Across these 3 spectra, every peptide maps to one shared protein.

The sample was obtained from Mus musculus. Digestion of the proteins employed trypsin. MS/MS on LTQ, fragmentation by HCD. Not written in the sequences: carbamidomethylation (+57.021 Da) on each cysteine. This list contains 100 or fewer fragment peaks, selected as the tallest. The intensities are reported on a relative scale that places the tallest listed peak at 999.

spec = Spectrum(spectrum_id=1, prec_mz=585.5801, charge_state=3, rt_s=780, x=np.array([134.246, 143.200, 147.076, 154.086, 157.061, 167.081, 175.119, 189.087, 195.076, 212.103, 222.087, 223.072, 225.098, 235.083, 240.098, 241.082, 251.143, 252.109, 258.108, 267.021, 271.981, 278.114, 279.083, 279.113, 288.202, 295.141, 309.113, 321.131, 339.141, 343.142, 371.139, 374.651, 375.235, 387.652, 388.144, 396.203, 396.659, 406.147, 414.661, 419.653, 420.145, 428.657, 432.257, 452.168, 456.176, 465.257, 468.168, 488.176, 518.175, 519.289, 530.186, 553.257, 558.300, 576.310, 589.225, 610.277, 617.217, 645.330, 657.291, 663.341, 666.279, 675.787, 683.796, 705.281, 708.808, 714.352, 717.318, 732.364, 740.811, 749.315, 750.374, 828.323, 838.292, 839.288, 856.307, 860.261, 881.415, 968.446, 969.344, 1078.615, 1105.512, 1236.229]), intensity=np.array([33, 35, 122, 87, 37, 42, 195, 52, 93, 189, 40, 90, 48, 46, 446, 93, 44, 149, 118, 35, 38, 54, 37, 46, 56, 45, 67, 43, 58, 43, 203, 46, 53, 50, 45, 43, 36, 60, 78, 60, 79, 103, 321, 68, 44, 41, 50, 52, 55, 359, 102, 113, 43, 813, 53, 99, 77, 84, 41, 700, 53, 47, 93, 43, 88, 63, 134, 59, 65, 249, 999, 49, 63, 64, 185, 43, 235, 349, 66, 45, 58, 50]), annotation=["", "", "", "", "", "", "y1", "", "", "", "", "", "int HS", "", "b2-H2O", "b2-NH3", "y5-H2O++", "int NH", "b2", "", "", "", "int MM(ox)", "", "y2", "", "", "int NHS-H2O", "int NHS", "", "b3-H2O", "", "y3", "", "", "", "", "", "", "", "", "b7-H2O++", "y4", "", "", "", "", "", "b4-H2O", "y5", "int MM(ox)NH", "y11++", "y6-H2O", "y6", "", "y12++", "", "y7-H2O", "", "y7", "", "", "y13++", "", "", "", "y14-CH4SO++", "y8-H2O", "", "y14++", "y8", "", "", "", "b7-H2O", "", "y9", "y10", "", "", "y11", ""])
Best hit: EQMM(ox)NHSMSSGSGSLR
Match confidence: 0.99
Other contenders: none in contention

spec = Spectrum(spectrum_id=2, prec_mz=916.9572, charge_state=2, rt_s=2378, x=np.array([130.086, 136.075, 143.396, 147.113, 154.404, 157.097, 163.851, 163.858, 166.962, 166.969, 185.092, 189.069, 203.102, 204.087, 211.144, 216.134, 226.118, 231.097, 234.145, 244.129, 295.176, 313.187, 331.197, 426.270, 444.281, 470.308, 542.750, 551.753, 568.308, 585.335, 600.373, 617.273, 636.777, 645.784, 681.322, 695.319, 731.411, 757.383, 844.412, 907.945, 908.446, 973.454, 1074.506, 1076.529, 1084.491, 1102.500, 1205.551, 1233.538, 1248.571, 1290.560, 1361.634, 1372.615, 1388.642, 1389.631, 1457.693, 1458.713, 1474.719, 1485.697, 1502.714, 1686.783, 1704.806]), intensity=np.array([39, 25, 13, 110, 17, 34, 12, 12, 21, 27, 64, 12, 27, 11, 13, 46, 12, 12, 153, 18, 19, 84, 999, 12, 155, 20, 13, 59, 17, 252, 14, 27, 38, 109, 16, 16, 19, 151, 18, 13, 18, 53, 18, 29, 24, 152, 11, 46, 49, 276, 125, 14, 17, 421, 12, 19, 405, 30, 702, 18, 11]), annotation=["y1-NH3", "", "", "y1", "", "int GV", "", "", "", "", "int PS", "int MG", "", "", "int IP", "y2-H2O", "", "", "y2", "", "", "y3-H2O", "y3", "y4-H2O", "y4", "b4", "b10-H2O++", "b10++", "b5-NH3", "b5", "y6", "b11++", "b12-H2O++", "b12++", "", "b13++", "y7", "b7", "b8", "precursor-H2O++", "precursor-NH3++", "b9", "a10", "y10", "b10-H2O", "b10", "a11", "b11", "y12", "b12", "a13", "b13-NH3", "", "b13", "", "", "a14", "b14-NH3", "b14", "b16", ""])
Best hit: RVTLDGDSEEMGVIPSK
Match confidence: 0.99
Other contenders: none in contention

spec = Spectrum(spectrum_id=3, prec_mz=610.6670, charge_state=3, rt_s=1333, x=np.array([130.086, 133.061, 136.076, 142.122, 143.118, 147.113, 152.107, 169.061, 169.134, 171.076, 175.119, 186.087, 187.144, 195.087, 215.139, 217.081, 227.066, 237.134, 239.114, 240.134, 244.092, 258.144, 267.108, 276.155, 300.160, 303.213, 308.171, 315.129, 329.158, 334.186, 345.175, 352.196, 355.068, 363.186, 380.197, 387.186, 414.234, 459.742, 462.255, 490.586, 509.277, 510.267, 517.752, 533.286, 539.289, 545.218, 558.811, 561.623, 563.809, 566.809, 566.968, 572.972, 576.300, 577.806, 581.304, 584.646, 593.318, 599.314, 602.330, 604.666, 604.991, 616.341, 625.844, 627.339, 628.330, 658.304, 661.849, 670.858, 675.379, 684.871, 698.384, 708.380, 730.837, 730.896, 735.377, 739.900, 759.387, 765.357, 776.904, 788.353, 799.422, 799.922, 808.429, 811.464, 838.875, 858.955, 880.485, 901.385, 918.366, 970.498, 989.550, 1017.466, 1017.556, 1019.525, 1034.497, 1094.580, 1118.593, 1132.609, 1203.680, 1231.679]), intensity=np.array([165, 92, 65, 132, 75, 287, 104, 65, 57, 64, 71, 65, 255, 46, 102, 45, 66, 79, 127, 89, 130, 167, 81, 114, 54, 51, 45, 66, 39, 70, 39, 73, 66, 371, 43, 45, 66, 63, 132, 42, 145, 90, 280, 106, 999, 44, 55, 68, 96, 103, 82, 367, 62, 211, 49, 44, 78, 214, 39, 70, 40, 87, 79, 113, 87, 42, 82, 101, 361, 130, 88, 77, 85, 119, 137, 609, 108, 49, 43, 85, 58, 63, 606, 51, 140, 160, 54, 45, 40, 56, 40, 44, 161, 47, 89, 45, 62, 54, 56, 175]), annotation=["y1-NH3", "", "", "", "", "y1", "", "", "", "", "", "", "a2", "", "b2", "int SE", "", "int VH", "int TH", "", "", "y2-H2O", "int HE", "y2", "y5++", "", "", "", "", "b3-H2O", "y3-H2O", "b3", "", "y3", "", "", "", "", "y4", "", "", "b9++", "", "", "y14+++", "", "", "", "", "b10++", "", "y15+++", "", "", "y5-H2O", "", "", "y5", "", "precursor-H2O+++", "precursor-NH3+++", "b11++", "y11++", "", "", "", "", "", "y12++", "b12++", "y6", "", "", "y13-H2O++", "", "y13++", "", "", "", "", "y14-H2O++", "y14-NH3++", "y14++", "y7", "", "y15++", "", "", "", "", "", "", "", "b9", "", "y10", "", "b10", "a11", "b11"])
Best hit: LTHEVRGPELVHVSEK
Match confidence: 0.99
Other contenders: none in contention

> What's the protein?
Disks large homolog 2 (Dlg2, Q91XM9).

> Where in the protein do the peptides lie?
LTHEVRGPELVHVSEK (32-47), EQMMNHSMSSGSGSLR (517-532), RVTLDGDSEEMGVIPSK (583-599).

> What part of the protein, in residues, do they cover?
49 of its 852 residues (6%).